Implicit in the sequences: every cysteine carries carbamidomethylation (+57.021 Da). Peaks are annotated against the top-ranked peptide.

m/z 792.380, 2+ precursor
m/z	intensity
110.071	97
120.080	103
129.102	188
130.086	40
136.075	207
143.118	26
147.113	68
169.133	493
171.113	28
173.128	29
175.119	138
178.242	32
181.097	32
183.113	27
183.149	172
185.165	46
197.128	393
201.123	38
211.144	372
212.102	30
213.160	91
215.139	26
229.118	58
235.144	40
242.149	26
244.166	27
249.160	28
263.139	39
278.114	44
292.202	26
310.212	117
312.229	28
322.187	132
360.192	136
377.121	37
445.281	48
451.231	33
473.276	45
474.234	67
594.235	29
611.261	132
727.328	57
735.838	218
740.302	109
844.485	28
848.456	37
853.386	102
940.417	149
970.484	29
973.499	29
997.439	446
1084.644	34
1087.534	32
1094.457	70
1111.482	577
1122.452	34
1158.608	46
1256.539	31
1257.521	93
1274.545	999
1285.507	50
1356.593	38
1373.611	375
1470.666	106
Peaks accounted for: y1 at 175.119, y2 at 322.187, y3 at 451.231, y4 at 611.261, y5 at 740.302, y6 at 853.386, y7 at 940.417, y8 at 997.439, y9 at 1111.482, y10 at 1274.545, y11 at 1373.611, y12 at 1470.666, y12 2+ at 735.838, b2 at 211.144, b3 at 310.212, b4 at 473.276, b9 at 973.499, y4-NH3 at 594.235, y9-NH3 at 1094.457, y10-H2O at 1256.539, y10-NH3 at 1257.521, y11-NH3 at 1356.593, y12-NH3 2+ at 727.328, b3-H2O at 292.202, a2 at 183.149, a4 at 445.281, int PV-CO at 169.133, int SL-CO at 173.128, int SL-H2O at 183.113, int PV at 197.128, int SL at 201.123, int VY-CO at 235.144, int VY at 263.139, int YN at 278.114, int PVY at 360.192, int PVYN at 474.234, immonium F at 120.080, immonium Y at 136.075
Assignment: IPVYNGSLECEFR (99%)
Modifications: only the fixed ones
Calculated mass: 1582.7450 Da
Intensity explained: 84%
Backbone bonds with an ion: 12 of 12
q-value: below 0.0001
Measured neutral mass: 1582.745 Da
Stretches of unproven order: none

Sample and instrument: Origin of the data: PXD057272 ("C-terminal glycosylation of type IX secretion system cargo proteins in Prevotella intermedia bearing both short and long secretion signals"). Species: Prevotella intermedia ATCC 25611 = DSM 20706. Sample conditions: strain: ATCC 25611; medium: brain-heart infusion and tryptic soy broth with hemin, vitamin K and cysteine; time: 24 h growth. Enzymatic digestion was performed using trypsin. Data were collected on Orbitrap Fusion Lumos.